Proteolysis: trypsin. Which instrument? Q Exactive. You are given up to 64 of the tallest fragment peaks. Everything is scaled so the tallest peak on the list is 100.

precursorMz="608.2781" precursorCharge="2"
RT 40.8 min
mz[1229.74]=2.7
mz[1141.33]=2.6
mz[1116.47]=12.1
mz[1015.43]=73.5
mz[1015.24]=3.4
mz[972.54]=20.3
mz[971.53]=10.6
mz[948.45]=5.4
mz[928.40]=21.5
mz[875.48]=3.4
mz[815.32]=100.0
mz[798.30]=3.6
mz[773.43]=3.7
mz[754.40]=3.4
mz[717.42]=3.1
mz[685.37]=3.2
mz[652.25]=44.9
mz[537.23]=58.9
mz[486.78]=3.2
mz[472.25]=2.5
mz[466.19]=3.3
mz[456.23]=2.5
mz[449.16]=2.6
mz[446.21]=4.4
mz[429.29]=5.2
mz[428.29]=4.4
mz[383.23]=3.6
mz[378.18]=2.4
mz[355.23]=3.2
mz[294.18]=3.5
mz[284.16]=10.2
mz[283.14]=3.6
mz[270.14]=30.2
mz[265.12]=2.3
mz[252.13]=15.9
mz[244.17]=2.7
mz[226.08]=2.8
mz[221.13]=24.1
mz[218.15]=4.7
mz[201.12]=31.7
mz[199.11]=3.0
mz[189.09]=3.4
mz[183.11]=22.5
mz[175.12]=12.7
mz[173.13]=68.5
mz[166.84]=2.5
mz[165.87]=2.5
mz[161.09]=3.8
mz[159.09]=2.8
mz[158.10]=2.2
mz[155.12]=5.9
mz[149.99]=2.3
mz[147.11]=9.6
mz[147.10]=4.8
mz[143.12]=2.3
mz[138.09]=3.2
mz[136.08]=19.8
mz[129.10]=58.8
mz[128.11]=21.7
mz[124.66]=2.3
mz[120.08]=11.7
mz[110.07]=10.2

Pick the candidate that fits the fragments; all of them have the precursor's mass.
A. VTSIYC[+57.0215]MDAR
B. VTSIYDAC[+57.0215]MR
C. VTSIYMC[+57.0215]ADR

B
Matched ions (b and y): 7 for A, 9 for B and 7 for C.

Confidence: 99%
Peak identities:
mz,ion
136.08,imm(Y)
161.09,internal-TS-CO
173.13,a2
175.12,y1
183.11,b2-H2O
189.09,internal-TS
201.12,b2
270.14,b3-H2O
383.23,b4-H2O
449.16,y3-NH3
466.19,y3
537.23,y4
652.25,y5
798.30,y6-NH3
815.32,y6
928.40,y7
1015.43,y8
1116.47,y9